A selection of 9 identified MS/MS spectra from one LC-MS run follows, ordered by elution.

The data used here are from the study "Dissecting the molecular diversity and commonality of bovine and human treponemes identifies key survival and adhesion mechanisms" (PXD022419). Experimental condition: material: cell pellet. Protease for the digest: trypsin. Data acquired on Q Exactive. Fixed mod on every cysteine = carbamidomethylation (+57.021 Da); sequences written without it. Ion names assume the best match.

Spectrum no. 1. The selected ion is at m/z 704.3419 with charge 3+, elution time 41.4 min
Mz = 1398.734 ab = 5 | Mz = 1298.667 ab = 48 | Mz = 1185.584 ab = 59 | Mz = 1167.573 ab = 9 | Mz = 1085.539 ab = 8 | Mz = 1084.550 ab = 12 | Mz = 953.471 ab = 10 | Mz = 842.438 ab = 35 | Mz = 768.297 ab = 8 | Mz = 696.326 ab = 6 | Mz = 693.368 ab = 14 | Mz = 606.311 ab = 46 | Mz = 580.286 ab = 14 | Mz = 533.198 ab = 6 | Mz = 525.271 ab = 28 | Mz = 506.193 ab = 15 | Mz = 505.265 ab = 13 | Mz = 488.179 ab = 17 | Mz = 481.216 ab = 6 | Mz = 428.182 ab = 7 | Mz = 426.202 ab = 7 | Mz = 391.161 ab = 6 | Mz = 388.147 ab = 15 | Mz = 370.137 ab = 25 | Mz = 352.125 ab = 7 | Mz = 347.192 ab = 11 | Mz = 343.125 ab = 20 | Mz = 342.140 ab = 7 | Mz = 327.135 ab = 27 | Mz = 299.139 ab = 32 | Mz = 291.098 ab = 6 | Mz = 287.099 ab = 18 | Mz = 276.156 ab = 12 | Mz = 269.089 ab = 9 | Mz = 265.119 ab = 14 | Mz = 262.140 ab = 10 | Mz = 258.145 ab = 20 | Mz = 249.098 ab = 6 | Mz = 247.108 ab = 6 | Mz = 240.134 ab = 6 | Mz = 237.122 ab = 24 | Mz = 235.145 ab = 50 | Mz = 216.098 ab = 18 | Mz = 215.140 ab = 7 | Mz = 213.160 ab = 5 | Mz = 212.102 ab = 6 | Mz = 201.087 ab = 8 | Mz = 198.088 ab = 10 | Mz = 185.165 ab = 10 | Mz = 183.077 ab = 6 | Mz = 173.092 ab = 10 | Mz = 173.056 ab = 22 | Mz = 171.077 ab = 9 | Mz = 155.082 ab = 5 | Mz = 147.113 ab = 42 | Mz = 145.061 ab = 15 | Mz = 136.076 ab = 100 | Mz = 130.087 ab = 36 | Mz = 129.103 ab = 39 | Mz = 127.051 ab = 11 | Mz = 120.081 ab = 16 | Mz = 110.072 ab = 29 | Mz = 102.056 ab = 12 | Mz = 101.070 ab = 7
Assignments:
  101.070 imm(Q)
  102.056 imm(E)
  110.072 imm(H)
  129.103 y1-H2O
  130.087 y1-NH3
  136.076 imm(Y)
  145.061 a2
  147.113 y1
  155.082 TA-H2O internal
  173.056 b2
  173.092 TA internal
  183.077 AE-H2O internal
  185.165 VL-CO internal
  198.088 NT-H2O internal
  201.087 AE internal
  213.160 VL internal
  215.140 LT internal
  216.098 NT internal
  237.122 TY-CO internal
  247.108 TY-H2O internal
  258.145 y2-H2O
  265.119 TY internal
  269.089 b3-H2O
  276.156 y2
  287.099 b3
  299.139 YY-CO internal
  327.135 YY internal
  347.192 y3
  370.137 b4-H2O
  388.147 b4
  426.202 YYV internal
  428.182 TYY internal
  481.216 TNQH internal
  505.265 y5
  533.198 b5-H2O
  606.311 y6
  842.438 y8
  953.471 y9-NH3
  1084.550 y10
  1167.573 y11-H2O
  1185.584 y11
  1298.667 y12
Top candidate: N[+0.9840]GNTYYVLTNQHVTGTAEK
Probability correct: 95%
Runners-up: none close

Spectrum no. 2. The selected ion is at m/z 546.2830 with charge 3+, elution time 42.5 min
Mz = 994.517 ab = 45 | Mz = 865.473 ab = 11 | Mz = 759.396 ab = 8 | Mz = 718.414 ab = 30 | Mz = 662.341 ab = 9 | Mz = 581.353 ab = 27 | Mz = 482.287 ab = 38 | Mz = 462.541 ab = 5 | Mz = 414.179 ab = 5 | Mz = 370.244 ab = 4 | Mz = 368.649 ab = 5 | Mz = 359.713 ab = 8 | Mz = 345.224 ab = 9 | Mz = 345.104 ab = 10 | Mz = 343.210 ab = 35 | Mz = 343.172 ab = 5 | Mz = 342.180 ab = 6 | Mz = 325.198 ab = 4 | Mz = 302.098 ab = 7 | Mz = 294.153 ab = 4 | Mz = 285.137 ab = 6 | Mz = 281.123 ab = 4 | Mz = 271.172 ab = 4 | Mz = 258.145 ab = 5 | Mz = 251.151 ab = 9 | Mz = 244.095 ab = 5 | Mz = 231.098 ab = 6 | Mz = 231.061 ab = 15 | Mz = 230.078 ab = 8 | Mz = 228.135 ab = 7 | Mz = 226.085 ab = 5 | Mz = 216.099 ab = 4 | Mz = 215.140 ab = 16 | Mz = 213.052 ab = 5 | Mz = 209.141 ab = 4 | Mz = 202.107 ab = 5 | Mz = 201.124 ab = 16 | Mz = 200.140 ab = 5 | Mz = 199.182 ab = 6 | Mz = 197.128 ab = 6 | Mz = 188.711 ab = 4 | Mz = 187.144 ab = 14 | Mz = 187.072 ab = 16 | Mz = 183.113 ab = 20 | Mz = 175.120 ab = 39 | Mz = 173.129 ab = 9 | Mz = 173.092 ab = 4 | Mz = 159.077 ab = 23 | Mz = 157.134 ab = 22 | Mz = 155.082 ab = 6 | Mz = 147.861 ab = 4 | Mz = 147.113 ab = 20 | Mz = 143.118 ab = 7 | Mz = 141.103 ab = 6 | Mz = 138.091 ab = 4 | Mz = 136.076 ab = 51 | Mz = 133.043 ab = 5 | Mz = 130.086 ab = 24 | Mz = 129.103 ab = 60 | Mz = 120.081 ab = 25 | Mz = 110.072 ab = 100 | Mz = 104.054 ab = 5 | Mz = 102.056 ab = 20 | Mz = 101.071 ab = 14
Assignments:
  102.056 imm(E)
  110.072 imm(H)
  120.081 imm(F)
  175.120 y1
  200.140 a2
  228.135 b2
  271.172 y2-NH3
  302.098 DDA internal
  345.104 NDD internal
  345.224 y3
  359.713 y6^2
  414.179 EFH internal
  482.287 y4
  581.353 y5
  718.414 y6
  865.473 y7
  994.517 y8
Top candidate: LNDDAIEFHVHGLR via the M+1 peak
Probability correct: 99%
Runners-up: none close

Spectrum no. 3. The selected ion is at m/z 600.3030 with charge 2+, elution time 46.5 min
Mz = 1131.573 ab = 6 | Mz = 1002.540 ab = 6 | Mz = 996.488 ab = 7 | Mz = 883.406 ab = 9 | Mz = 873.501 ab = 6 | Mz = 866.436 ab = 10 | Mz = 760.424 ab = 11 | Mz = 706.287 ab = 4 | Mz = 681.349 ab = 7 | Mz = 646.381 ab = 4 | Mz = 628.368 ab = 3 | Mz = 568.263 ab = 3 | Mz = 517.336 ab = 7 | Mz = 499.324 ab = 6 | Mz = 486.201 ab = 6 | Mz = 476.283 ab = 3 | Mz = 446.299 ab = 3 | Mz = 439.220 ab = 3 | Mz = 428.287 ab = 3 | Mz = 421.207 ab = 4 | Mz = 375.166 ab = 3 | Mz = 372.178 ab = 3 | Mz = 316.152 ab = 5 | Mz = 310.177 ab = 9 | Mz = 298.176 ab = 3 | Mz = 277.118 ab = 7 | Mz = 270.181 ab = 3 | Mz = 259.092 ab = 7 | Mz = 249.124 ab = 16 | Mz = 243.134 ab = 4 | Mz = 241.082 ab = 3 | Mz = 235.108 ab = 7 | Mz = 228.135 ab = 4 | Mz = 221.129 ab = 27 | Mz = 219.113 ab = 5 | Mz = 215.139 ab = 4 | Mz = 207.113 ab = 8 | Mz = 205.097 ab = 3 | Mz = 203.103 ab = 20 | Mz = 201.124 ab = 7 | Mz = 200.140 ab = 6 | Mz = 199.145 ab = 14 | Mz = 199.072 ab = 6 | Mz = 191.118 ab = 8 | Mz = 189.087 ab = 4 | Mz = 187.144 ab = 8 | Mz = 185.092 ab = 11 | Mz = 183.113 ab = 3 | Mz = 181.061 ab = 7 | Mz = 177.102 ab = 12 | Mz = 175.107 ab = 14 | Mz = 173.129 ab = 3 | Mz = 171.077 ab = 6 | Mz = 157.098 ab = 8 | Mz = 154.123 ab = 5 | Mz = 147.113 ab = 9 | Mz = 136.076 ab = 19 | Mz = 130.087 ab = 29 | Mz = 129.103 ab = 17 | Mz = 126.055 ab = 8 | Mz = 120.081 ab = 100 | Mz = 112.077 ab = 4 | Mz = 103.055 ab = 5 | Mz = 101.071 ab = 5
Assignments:
  129.103 y1-H2O
  130.087 y1-NH3
  136.076 imm(Y)
  147.113 y1
  175.107 a2
  185.092 b2-H2O
  203.103 b2
  298.176 b3-H2O
  310.177 y2
  316.152 LSD internal
  372.178 LEE internal
  421.207 y3-H2O
  439.220 y3
  568.263 y4
  681.349 y5
  883.406 y7
  996.488 y8
Top candidate: TTLSDLEEYK via the M+1 peak
Probability correct: 90%
Runners-up: none close

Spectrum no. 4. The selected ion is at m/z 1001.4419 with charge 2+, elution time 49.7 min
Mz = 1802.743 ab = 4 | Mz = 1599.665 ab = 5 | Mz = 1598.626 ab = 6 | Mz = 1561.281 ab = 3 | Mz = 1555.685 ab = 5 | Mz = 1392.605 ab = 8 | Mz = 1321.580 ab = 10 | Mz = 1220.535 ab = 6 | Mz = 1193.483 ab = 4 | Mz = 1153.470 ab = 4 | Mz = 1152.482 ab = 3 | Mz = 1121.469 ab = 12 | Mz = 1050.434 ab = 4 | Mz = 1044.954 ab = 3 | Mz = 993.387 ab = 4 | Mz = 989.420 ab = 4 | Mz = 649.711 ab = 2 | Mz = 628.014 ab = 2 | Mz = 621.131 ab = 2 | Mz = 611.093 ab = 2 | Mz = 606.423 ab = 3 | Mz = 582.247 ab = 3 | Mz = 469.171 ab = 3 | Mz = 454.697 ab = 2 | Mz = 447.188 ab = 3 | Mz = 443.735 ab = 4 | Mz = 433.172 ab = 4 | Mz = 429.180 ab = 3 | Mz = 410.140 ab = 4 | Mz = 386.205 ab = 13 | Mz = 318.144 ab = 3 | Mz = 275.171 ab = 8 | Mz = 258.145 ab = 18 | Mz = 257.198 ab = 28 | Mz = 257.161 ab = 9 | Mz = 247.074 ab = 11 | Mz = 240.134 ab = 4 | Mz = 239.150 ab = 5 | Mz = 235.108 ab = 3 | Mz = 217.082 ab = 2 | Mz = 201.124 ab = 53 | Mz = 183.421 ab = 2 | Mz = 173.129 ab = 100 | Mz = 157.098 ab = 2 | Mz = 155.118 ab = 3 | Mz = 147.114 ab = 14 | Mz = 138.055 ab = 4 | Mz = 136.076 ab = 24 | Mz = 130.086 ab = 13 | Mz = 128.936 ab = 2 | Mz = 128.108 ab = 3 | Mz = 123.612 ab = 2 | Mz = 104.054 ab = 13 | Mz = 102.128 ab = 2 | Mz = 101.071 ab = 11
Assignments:
  101.071 imm(Q)
  104.054 imm(M)
  130.086 y1-NH3
  136.076 imm(Y)
  147.114 y1
  173.129 a2
  201.124 b2
  235.108 YA internal
  247.074 MD internal
  257.161 y2-H2O
  258.145 y2-NH3
  275.171 y2
  386.205 y3-H2O
  429.180 b4-H2O
  447.188 b4
  1050.434 y9
  1121.469 y10
  1220.535 y11
  1321.580 y12
  1392.605 y13
  1555.685 y14
Top candidate: TVMDYATVAGSTYTDEQK, carrying a sodium ion in place of a proton (+21.982 Da) at an undetermined site
Probability correct: 90%
Runners-up: none close

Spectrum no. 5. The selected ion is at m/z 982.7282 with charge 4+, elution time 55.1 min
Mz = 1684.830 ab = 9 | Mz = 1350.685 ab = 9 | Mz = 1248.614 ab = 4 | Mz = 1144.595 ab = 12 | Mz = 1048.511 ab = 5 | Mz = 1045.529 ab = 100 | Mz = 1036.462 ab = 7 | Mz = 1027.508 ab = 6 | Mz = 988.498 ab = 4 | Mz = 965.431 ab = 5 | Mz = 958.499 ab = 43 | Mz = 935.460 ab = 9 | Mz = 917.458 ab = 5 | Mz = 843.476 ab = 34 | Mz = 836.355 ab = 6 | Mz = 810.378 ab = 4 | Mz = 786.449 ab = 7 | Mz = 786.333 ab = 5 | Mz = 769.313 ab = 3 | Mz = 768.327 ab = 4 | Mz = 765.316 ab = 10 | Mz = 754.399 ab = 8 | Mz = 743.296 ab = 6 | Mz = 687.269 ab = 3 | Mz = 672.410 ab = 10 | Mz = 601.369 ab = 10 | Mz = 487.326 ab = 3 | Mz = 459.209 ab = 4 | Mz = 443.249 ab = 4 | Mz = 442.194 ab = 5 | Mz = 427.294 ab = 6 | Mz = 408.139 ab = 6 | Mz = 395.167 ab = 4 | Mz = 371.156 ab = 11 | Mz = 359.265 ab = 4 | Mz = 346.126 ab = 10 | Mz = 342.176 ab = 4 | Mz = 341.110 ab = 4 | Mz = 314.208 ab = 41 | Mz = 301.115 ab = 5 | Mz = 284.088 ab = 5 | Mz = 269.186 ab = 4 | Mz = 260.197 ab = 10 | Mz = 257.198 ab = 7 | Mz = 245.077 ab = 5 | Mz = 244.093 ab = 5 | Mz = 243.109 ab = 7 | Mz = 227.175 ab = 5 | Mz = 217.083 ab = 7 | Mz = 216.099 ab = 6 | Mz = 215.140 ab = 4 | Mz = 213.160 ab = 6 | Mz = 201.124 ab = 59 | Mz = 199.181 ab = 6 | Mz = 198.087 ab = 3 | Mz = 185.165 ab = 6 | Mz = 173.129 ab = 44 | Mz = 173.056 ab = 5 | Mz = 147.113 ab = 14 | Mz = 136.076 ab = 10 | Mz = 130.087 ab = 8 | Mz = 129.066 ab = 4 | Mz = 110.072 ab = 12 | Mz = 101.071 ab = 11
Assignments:
  101.071 imm(Q)
  110.072 imm(H)
  129.066 AG internal
  130.087 y1-NH3
  136.076 imm(Y)
  147.113 y1
  173.056 DG internal
  173.129 a2
  185.165 VL-CO internal
  198.087 SQ-H2O internal
  199.181 LL-CO internal
  201.124 b2
  213.160 VL internal
  215.140 LT internal
  216.099 SQ internal
  217.083 TD internal
  227.175 LL internal
  243.109 NQ internal
  244.093 QD internal
  245.077 DE internal
  260.197 y2
  301.115 GQD internal
  314.208 b3
  342.176 NQV internal
  346.126 TDE internal
  359.265 y3
  371.156 PSAD internal
  395.167 ADAH internal
  408.139 DEY internal
  427.294 b4
  442.194 PSADA internal
  443.249 LLTD internal
  459.209 LTDE internal
  487.326 y4
  601.369 y5
  672.410 y6
  754.399 b7-H2O
  786.449 y7
  843.476 y8
  917.458 b8-H2O
  958.499 y9
  988.498 b9-H2O
  1027.508 y10-H2O
  1045.529 y10
  1144.595 y11
Top candidate: TVLLTDEYAGQDGASQSLADAHPSADAVVSN[+0.9840]GNANQVIK
Probability correct: 90%
Runners-up: none close

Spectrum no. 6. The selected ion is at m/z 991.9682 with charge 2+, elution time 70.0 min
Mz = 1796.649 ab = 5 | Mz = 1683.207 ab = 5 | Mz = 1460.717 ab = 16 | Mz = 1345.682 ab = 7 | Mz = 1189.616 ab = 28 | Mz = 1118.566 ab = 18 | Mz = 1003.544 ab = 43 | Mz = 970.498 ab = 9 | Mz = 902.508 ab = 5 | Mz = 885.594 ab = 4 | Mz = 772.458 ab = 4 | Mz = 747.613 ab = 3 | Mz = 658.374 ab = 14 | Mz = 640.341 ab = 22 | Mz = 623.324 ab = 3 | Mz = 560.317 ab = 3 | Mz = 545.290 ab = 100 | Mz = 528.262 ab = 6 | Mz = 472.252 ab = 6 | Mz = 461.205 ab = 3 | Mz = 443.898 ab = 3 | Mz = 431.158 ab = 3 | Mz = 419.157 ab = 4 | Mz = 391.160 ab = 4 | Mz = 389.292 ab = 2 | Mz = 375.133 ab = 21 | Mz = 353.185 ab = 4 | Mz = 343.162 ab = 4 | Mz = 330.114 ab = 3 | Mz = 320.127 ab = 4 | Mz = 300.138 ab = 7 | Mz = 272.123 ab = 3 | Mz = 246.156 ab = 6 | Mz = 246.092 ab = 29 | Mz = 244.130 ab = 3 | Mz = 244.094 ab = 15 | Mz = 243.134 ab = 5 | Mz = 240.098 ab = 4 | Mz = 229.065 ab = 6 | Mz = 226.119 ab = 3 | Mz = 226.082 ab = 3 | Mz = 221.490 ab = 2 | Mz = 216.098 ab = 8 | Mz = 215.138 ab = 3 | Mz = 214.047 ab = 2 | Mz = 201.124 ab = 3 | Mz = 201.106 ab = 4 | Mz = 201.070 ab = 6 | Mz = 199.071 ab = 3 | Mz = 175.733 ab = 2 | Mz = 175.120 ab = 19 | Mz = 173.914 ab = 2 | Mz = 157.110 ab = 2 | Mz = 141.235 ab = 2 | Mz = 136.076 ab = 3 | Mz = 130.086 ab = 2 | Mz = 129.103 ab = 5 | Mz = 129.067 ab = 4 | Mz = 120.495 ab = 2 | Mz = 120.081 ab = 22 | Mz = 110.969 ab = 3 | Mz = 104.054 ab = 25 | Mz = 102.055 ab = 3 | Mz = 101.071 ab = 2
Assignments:
  102.055 imm(E)
  104.054 imm(M)
  120.081 imm(F)
  157.110 y1-H2O
  175.120 y1
  216.098 NE-CO internal
  226.082 NE-H2O internal
  229.065 b2-NH3
  244.094 NE internal
  246.092 b2
  246.156 y2
  272.123 N[+0.9840]GV internal
  300.138 PMA internal
  320.127 FN[+0.9840]G internal
  343.162 N[+0.9840]GVA internal
  375.133 b3
  391.160 NEF internal
  461.205 DTML internal
  528.262 y5-NH3
  545.290 y5
  658.374 y6
  902.508 y8
  1003.544 y9
  1118.566 y10
  1189.616 y11
  1345.682 y13
  1460.717 y14
Top candidate: MNEFN[+0.9840]GVADTMLIPMAAR via the M+1 peak
Probability correct: 90%
Runners-up: none close

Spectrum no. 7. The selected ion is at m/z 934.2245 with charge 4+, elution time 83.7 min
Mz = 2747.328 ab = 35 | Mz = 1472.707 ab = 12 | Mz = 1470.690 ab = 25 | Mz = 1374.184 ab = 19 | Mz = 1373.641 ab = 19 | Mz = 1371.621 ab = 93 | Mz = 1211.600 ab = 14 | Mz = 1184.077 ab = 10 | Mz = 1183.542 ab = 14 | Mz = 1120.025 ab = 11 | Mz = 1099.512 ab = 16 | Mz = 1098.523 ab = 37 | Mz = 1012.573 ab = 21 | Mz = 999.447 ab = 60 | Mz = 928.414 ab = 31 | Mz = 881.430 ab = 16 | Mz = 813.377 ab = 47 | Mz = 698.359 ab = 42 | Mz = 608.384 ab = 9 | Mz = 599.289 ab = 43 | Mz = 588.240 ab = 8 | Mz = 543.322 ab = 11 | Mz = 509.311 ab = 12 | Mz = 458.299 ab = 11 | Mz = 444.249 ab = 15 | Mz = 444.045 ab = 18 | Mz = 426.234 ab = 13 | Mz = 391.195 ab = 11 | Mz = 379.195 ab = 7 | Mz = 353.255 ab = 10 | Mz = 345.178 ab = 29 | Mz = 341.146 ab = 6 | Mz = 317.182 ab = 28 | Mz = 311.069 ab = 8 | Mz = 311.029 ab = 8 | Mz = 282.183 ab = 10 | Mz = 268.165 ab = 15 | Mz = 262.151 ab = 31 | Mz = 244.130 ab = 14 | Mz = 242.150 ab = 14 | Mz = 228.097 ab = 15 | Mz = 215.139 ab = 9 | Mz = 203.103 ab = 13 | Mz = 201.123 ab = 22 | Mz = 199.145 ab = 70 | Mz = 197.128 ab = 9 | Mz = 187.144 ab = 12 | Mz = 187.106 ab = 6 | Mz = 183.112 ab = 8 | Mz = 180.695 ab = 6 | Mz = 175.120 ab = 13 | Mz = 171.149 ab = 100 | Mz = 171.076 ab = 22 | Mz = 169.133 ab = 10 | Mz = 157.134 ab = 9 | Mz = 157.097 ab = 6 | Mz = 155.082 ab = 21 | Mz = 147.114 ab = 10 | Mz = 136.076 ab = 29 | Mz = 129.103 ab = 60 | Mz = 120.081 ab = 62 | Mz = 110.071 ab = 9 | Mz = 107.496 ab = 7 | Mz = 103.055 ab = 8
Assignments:
  110.071 imm(H)
  120.081 imm(F)
  129.103 GV-CO internal
  136.076 imm(Y)
  155.082 PG internal
  157.097 GV internal
  171.149 a2
  175.120 y1
  183.112 VT-H2O internal
  187.144 IT-CO internal
  197.128 IT-H2O internal
  199.145 b2
  201.123 VT internal
  215.139 IT internal
  242.150 LQ internal
  244.130 SGV internal
  262.151 y2
  268.165 PGL internal
  282.183 b3-H2O
  345.178 VTSG internal
  391.195 y3
  426.234 b5-H2O
  444.249 b5
  509.311 PGLLQ internal
  543.322 b6
  599.289 y5
  698.359 y6
  813.377 y7
  881.430 y15^2
  928.414 y8
  999.447 y9
  1098.523 y10
  1183.542 y20^2
  1211.600 y11
  1371.621 y12
  1470.690 y13
Top candidate: VVTSGVITDNPGLLQVFDDYKVCIVADDVAHESR via the M+2 peak
Probability correct: 95%
Runners-up: none close

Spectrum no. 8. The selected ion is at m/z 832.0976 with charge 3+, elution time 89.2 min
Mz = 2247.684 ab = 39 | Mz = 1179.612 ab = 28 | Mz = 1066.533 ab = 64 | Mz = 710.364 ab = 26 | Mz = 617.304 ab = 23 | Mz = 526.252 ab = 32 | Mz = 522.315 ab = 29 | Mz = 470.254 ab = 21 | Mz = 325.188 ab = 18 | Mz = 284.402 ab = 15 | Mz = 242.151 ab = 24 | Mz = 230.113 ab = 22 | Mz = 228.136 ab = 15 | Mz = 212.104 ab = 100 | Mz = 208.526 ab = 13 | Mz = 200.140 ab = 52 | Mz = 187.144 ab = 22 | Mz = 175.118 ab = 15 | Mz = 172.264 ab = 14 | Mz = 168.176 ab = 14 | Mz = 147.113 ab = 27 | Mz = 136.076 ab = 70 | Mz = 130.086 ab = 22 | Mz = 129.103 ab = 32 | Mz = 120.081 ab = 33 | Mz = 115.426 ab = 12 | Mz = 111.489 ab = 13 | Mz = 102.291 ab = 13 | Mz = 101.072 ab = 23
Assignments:
  101.072 imm(Q)
  120.081 imm(F)
  129.103 y1-H2O
  130.086 y1-NH3
  136.076 imm(Y)
  147.113 y1
  200.140 a2
  212.104 PN internal
  228.136 b2
  242.151 IQ internal
  325.188 LPN internal
  526.252 y4
  617.304 b5
  710.364 y6
  1066.533 y9
  1179.612 y10
Top candidate: NIQNFMELPNLIDIQLASYEK via the M+1 peak
Probability correct: 90%
Runners-up: none close

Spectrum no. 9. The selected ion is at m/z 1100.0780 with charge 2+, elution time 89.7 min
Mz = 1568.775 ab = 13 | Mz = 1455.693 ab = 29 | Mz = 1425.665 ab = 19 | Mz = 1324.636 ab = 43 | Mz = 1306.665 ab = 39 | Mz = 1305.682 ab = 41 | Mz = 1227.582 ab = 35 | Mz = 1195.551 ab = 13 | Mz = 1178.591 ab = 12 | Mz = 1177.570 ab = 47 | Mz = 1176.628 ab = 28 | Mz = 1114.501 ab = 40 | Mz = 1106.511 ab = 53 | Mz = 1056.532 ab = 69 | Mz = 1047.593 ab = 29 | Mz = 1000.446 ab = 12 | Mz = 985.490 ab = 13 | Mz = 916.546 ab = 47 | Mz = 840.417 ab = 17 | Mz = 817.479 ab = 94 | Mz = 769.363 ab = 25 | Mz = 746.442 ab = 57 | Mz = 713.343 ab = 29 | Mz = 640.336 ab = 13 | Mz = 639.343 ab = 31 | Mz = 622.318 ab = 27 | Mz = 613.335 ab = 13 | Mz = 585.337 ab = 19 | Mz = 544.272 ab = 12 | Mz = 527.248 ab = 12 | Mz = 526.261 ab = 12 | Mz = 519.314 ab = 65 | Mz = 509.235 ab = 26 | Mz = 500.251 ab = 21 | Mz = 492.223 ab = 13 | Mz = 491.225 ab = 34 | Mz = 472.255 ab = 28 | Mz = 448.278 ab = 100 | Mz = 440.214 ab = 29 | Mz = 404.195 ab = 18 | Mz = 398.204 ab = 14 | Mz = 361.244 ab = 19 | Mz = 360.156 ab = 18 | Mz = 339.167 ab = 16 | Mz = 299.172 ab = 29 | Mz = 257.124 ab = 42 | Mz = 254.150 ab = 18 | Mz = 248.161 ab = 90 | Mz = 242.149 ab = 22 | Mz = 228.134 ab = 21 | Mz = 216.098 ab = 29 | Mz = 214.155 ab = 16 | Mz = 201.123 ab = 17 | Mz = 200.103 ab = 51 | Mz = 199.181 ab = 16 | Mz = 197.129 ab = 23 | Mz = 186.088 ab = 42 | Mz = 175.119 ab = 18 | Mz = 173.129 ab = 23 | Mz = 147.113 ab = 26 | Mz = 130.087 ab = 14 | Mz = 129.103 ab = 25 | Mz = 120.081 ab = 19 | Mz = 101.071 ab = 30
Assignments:
  120.081 imm(F)
  129.103 y1-H2O
  130.087 y1-NH3
  147.113 y1
  186.088 b2
  201.123 y2-NH3
  257.124 b3
  404.195 b4
  492.223 y10-NH3^2
  500.251 b5-NH3
  613.335 b6-NH3
  713.343 y7
  1000.446 y10
  1114.501 y11
  1227.582 y12
  1455.693 y14
  1568.775 y15
Top candidate: ANAFLLLDLINTADSSSSFAK via the M+1 peak
Probability correct: 99%
Runners-up: none close